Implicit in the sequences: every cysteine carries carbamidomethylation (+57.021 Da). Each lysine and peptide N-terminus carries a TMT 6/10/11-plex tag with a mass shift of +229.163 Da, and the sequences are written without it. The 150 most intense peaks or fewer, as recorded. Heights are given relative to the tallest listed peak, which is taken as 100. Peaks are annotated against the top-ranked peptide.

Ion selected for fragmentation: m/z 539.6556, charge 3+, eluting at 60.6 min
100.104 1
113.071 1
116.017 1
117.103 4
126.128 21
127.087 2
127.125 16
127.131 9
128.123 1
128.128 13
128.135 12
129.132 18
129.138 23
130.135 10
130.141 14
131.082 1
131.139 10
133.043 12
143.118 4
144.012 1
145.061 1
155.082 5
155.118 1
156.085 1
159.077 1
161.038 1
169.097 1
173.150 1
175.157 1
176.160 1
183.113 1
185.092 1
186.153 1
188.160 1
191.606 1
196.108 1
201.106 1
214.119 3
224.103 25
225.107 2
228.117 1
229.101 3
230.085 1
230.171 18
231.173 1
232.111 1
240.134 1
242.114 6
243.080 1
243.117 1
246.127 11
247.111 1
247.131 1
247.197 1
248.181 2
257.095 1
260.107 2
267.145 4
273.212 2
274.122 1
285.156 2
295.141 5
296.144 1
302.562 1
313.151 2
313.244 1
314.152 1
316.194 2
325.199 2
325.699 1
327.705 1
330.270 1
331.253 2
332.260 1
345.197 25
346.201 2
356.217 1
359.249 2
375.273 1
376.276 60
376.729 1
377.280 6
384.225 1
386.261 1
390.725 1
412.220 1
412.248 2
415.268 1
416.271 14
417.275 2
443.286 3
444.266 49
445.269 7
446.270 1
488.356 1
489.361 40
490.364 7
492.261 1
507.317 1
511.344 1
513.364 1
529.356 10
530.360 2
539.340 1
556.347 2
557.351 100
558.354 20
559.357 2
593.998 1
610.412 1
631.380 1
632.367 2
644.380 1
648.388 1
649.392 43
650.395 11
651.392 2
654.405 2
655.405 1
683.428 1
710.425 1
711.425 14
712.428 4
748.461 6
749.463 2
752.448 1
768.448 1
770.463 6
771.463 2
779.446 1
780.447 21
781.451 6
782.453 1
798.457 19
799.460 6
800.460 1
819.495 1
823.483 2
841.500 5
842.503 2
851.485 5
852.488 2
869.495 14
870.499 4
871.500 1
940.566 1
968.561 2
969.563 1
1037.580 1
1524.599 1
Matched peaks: 376.28 [y1 +K]; 489.36 [y2 +L]; 649.39 [y3 +C]; 325.20 [y3^2]; 748.46 [y4 +V]; 819.50 [y5 +A]; 345.20 [b1 +D]; 444.27 [b2 +V]; 557.35 [b3 +L]; 654.41 [b4 +P]; 711.43 [b5 +G]; 798.46 [b6 +S]; 869.50 [b7 +A]; 968.56 [b8 +V]; 359.25 [y1-NH3]; 631.38 [y3-H2O]; 632.37 [y3-NH3]; 780.45 [b6-H2O]; 851.49 [b7-H2O]; 416.27 [a2]; 529.36 [a3]; 683.43 [a5]; 770.46 [a6]; 841.50 [a7]; 940.57 [a8]; 127.09 [PG-CO internal]; 131.08 [SA-CO internal]; 145.06 [GS internal]; 155.08 [PG internal]; 159.08 [SA internal]; 224.10 [PGS-H2O internal]; 232.11 [VC-CO internal]; 242.11 [PGS internal]; 246.13 [CL-CO internal]; 260.11 [VC internal]; 274.12 [CL internal]; 313.15 [PGSA internal]; 412.22 [PGSAV internal]; 133.04 [imm C(cam)]; 230.17 [cleaved tag]; 126.13 [reporter]; 127.13 [reporter]; 127.13 [reporter]; 128.12 [reporter]; 128.13 [reporter]; 128.14 [reporter]; 129.13 [reporter]; 129.14 [reporter]; 130.14 [reporter]; 130.14 [reporter]; 131.14 [reporter]; 156.09 [PG internal+i]; 225.11 [PGS-H2O internal+i]; 231.17 [cleaved tag+i]; 243.12 [PGS internal+i]; 247.13 [CL-CO internal+i]; 314.15 [PGSA internal+i]; 325.70 [y3^2+i]; 346.20 [b1+i]; 377.28 [y1+i]; 417.28 [a2+i]; 445.27 [b2+i]; 446.27 [b2+2i]; 490.36 [y2+i]; 530.36 [a3+i]; 558.35 [b3+i]; 559.36 [b3+2i]; 650.40 [y3+i]; 655.41 [b4+i]; 712.43 [b5+i]; 749.46 [y4+i]; 771.46 [a6+i]; 781.45 [b6-H2O+i]; 782.45 [b6-H2O+2i]; 799.46 [b6+i]; 800.46 [b6+2i]; 842.50 [a7+i]; 852.49 [b7-H2O+i]; 870.50 [b7+i]; 871.50 [b7+2i]; 969.56 [b8+i]
Best candidate: DVLPGSAVCLK - 0.99
PTMs: only the fixed ones
Formula: C66[13C]8H127N15[15N]2O20S
Matched intensity: 91%
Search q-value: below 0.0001
Source protein: Titin (Ttn, A2ASS6)
Position in protein: 5104-5114
Protein's organism: Mus musculus
Observed mass: 1615.945 Da
Residues whose order the peaks leave open: none

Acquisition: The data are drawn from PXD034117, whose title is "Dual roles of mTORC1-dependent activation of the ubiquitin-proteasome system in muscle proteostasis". Organism(s): Mus musculus. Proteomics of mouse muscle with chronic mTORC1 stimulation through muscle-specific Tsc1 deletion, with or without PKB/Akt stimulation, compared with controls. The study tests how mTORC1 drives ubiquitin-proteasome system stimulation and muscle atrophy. The sample: material: skeletal muscle. Protein cleavage by trypsin. Acquisition instrument: Q Exactive HF.